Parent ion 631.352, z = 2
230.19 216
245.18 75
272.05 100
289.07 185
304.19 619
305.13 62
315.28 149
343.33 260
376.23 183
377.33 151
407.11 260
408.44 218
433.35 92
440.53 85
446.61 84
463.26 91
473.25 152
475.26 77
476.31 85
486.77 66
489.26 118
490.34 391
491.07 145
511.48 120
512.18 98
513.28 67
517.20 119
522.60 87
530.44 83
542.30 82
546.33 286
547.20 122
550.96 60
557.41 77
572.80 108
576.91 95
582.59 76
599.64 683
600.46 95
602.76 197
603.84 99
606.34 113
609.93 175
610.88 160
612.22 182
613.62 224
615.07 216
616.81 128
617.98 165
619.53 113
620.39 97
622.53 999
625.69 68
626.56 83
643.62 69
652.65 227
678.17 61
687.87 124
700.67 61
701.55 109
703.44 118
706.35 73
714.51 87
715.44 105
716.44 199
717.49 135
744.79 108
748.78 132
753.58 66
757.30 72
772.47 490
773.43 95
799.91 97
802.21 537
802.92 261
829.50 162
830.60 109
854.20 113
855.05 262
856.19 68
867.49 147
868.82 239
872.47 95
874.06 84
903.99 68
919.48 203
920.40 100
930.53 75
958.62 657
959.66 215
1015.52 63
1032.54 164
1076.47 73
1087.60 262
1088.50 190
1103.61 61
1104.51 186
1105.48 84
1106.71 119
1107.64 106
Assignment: [TMT6plex]-LFPELEER (0.95)
PTMs: a TMT 6/10/11-plex tag on the N-terminus | Calculated mass: 1260.6917 Da | Share of listed intensity explained: 35% | Protein: Pecanex-like protein 3 (PCNX3, Q9H6A9) | Protein positions: 1017-1024 | Taxon: Homo sapiens
Peak assignments:
622.53 → p-H2O++
958.62 → b6
304.19 → y2
772.47 → y6
490.34 → b2
546.33 → y4
1087.60 → b7
343.33 → b1
959.66 → b6 iso1
919.48 → y7
716.44 → b4
1088.50 → b7 iso1
829.50 → b5
315.28 → a1
547.20 → y4 iso1
830.60 → b5 iso1
920.40 → y7 iso1
773.43 → y6 iso1
433.35 → y3
930.53 → a6

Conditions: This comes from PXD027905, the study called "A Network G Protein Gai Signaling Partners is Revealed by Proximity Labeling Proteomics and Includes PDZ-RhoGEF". Sample from Homo sapiens. Protease for the digest: trypsin. Spectra from Orbitrap Fusion, fragmentation method CID. Fragment m/z values are accurate only to about 0.5.